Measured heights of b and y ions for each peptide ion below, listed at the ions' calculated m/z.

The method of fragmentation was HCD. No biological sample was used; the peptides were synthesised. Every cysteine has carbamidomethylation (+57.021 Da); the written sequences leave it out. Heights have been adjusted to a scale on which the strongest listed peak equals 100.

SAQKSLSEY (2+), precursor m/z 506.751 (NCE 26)
159.076 35 b2
182.081 100 y1
287.135 8 b3
308.177 1 b6^2
311.124 11 y2
351.693 2 b7^2
398.156 11 y3
415.230 3 b4
416.214 6 b8^2
427.716 17 y7^2
463.235 6 y8^2
502.262 5 b5
511.240 1 y4
615.346 22 b6
702.378 30 b7
726.367 33 y6
831.421 59 b8
854.425 41 y7
925.463 2 y8

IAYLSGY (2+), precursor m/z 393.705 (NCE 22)
182.081 100 y1
185.128 33 b2
239.103 20 y2
605.329 17 b6

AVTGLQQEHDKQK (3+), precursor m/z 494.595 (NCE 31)
147.113 8 y1
171.113 23 b2
272.160 6 b3
275.171 5 y2
403.266 5 y3
520.760 3 y8^2
577.302 10 y9^2
605.812 26 y10^2
655.352 3 y5
656.336 100 y11^2
912.453 3 y7

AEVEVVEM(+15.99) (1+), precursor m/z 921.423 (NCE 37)
166.053 47 y1
201.087 100 b2
295.096 15 y2
300.155 82 b3
394.164 5 y3
429.198 58 b4
493.233 1 y4
528.266 6 b5

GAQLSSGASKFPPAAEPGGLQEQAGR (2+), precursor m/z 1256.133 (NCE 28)
175.119 3 y1
232.140 3 y2
257.124 4 b3
370.208 3 b4
431.236 4 y4
560.279 4 y5
672.331 9 b8
739.373 6 y15^2
759.363 6 b9
887.458 7 b10
920.471 7 y18^2
984.500 7 y20^2
1012.517 33 y10
1034.526 74 b11
1071.532 6 y22^2
1128.074 5 y23^2
1141.560 7 y11
1212.597 9 y12
1299.669 3 b14
1370.706 3 b15
1380.687 9 y14
1477.739 100 y15
1499.749 9 b16
1624.808 22 y16
1839.935 5 y18

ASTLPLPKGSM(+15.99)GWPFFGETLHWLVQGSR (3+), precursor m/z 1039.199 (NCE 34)
159.076 9 b2
175.119 45 y1
260.124 34 b3
373.208 17 b4
447.231 21 y4
491.764 31 y8^2
546.299 28 y5
659.383 49 y6
765.397 24 y13^2
845.463 100 y7
887.457 48 y15^2
982.522 73 y8
1095.606 24 y9
1196.653 25 y10
1267.126 28 y22^2
1342.682 14 b13
1382.718 48 y12
1529.786 26 y13
1773.907 44 y15

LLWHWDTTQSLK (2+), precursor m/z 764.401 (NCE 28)
147.113 68 y1
227.175 10 b2
260.197 27 y2
347.229 13 y3
550.314 23 b4
558.278 76 y9^2
651.317 100 y10^2
691.349 14 b11^2
707.859 30 y11^2
736.393 24 b5
792.410 32 y7
978.489 73 y8
1115.548 42 y9